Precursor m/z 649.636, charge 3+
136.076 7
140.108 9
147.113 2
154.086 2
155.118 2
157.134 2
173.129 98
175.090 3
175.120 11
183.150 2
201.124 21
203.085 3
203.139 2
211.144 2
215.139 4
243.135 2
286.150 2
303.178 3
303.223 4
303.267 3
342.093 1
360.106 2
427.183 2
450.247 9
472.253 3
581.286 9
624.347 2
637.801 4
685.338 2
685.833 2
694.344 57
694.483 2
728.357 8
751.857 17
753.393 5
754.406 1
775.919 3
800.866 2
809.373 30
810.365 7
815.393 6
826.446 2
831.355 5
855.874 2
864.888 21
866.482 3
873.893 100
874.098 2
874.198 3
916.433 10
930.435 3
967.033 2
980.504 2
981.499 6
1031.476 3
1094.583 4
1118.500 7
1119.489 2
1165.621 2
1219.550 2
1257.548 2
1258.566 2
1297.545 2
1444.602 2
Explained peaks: 175.120 y1 | 303.178 y2 | 450.247 y3 | 581.286 y4 | 728.357 y5 | 815.393 y6 | 1118.500 y9 | 637.801 y10++ | 694.344 y11++ | 751.857 y12++ | 809.373 y13++ | 873.893 y14++ | 930.435 y15++ | 201.124 b2 | 916.433 b8 | 1031.476 b9 | 1219.550 b11 | 286.150 y2-NH3 | 685.338 y11-H2O++ | 685.833 y11-NH3++ | 800.866 y13-NH3++ | 864.888 y14-H2O++ | 427.183 b4-H2O | 173.129 a2 | 215.139 LE-CO internal | 243.135 LE internal | 342.093 EDD-H2O internal | 360.106 EDD internal | 472.253 DIRS internal
Proposed sequence: SLEDDIRSDTSFMFQR - 99%
PTMs: none | Chemical formula: C82H127N23O30S | Share of listed intensity explained: 81% | Backbone bonds with an ion: 15 of 15 | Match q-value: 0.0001 | Protein match: Annexin A4 (ANXA4, P09525) | Taxon: Homo sapiens | Order not fixed by the main ion series: none

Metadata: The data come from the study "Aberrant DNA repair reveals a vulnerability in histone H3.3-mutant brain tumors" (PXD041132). Origin (species): Homo sapiens. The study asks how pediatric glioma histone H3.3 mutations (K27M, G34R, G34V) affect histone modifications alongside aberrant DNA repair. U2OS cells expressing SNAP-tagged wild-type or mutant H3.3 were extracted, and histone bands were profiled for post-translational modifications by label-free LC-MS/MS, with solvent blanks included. Recorded for this sample: strain: U2OS; material: cells (histone gel bands from total extract). The protease used was trypsin. Note that the data were acquired on Q Exactive HF with HCD fragmentation.